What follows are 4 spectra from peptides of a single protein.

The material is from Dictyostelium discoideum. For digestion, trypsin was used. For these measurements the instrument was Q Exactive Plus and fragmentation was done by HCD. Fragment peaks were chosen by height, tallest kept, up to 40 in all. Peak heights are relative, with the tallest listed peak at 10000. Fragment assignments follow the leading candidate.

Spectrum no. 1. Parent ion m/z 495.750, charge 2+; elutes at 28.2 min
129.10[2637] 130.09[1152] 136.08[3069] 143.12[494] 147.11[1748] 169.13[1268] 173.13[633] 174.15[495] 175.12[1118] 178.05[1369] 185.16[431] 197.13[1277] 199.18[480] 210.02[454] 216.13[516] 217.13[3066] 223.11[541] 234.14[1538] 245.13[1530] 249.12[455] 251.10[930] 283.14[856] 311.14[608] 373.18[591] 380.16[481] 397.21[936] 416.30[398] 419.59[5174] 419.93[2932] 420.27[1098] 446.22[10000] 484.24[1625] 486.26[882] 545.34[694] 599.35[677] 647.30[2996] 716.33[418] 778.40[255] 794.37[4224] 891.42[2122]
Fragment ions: 129.10 (y1-H2O+), 130.09 (y1-NH3+), 136.08 (imm. Y), 147.11 (y1+), 169.13 (a2+), 197.13 (b2+), 216.13 (y2-H2O+), 217.13 (PF-CO internal), 223.11 (YS-CO internal), 234.14 (y2+), 245.13 (PF internal), 251.10 (YS internal), 283.14 (FY-CO internal), 311.14 (FY internal), 397.21 (y3+), 446.22 (y7++), 484.24 (y4+), 647.30 (y5+), 794.37 (y6+), 891.42 (y7+)
Best match: VPFYSYSK
Estimated probability: 0.99

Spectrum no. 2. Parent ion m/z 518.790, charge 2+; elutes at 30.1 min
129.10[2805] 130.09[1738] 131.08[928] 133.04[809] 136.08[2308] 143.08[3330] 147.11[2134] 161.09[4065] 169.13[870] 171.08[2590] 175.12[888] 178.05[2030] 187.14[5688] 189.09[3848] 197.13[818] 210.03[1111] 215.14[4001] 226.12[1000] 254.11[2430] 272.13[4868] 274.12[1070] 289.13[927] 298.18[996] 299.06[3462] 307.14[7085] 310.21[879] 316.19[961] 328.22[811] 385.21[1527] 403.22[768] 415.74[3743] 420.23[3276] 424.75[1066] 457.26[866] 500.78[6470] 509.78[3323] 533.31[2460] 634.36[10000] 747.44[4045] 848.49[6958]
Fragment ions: 129.10 (y1-H2O+), 130.09 (y1-NH3+), 133.04 (imm. C(cam)), 147.11 (y1+), 161.09 (a2+), 171.08 (b2-H2O+), 187.14 (TI-CO internal), 189.09 (b2+), 197.13 (TI-H2O internal), 215.14 (TI internal), 272.13 (b3-H2O+), 274.12 (LC[Carbamidomethyl] internal), 289.13 (y2-H2O+), 298.18 (TTI-H2O internal), 307.14 (y2+), 310.21 (ITL-H2O internal), 316.19 (TTI internal), 328.22 (ITL internal), 385.21 (b4-H2O+), 403.22 (b4+), 415.74 (y7-H2O++), 420.23 (y3+), 424.75 (y7++), 509.78 (prec-H2O++), 533.31 (y4+), 634.36 (y5+), 747.44 (y6+), 848.49 (y7+)
Best match: STTITLLC[Carbamidomethyl]K
Estimated probability: 0.99

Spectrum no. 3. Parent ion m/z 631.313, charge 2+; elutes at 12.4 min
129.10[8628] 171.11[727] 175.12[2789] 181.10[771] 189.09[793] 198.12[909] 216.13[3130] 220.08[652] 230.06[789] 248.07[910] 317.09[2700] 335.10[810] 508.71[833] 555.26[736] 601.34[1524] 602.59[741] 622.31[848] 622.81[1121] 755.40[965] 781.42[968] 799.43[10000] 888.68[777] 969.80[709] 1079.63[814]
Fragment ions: 175.12 (y1+), 198.12 (SK-H2O internal), 216.13 (SK internal), 220.08 (a2+), 230.06 (b2-H2O+), 248.07 (b2+), 317.09 (b3-H2O+), 335.10 (b3+), 601.34 (y5+), 622.31 (prec-H2O++), 622.81 (prec-H2O++ M+1), 781.42 (y7-H2O+), 799.43 (y7+)
Best match: C[Carbamidomethyl]SSKPTPTVER
Estimated probability: 0.99

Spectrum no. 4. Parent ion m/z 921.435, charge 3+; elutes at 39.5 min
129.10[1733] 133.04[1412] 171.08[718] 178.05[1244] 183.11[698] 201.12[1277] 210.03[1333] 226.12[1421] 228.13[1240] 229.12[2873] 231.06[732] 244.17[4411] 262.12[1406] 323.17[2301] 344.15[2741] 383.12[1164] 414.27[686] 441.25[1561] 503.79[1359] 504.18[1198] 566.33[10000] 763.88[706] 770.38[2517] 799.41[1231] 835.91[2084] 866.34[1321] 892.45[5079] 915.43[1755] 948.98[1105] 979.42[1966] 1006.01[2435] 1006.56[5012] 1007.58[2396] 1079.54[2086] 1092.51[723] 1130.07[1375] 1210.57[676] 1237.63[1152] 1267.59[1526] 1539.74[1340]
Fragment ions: 129.10 (y1-H2O+), 133.04 (imm. C(cam)), 201.12 (a2+), 226.12 (PQ internal), 228.13 (NI internal), 229.12 (b2+), 231.06 (DD internal), 244.17 (y2+), 262.12 (FN internal), 323.17 (PPQ internal), 344.15 (b3+), 441.25 (PTNK internal), 503.79 (y9++), 504.18 (b4+), 566.33 (y5+), 770.38 (y15++), 835.91 (y16++), 866.34 (b7+), 892.45 (y17++), 915.43 (prec-H2O+++), 948.98 (y18++), 979.42 (b8+), 1006.01 (y19++), 1006.56 (y9+), 1079.54 (y20++), 1092.51 (b9+), 1130.07 (y21++), 1237.63 (y11+), 1267.59 (y23++)
Best match: IDDC[Carbamidomethyl]TFNILMSGSAAC[Carbamidomethyl]PTNKPPQPK
Estimated probability: 0.99

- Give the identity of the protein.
  MRH domain-containing protein (DDB_G0275195, Q553Z2).

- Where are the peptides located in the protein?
  VPFYSYSK (185-192), CSSKPTPTVER (265-275), IDDCTFNILMSGSAACPTNKPPQPK (279-303), STTITLLCK (404-412).

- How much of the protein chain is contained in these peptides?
  The protein has 1213 residues and they cover 53 of them (4%).